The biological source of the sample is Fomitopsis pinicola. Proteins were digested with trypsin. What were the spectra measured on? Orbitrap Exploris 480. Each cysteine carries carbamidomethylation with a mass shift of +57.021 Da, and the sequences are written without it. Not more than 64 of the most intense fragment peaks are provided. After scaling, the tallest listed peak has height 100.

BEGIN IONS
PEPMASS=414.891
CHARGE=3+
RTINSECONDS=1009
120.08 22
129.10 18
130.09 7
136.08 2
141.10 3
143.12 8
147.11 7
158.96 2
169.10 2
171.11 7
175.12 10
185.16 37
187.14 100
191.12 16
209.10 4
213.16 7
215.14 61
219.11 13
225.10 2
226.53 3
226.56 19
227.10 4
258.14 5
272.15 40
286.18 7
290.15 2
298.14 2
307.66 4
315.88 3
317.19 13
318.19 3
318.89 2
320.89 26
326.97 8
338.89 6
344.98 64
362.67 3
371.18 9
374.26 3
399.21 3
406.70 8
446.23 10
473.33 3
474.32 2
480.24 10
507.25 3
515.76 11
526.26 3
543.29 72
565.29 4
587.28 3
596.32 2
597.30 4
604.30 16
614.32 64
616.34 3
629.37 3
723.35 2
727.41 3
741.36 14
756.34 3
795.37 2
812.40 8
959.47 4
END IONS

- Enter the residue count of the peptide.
  Peptide length = 11 residues.

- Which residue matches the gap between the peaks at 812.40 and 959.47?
  The gap equals 147.07 and corresponds to phenylalanine (F), which has a residue mass of 147.07.

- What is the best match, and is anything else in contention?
  IVAFAHSQNQK
Estimated confidence: 99%

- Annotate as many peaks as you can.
  120.08 is imm F, 129.10 is y1-H2O, 130.09 is y1-NH3, 147.11 is y1, 185.16 is a2, 213.16 is b2, 258.14 is y2-NH3, 290.15 is int. AFA, 362.67 is y6-NH3(2+), 371.18 is y6(2+), 406.70 is y7(2+), 480.24 is y8(2+), 515.76 is y9(2+), 565.29 is y10(2+), 587.28 is y5-NH3, 604.30 is y5, 723.35 is y6-H2O, 741.36 is y6, 795.37 is y7-NH3, 812.40 is y7, 959.47 is y8

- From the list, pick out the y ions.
  y1, y5, y6, y7, y8, y9 and y10.

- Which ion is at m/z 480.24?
  m/z: 480.24 | Ion: y8(2+) | Description: the last 8 residues (FAHSQNQK), charge 2+

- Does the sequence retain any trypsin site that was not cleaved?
  No missed cleavages.

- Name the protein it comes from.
  NADH:flavin oxidoreductase/NADH oxidase N-terminal domain-containing protein (FOMPIDRAFT_43421, S8EJL0, Fomitopsis schrenkii), residues 116 to 126.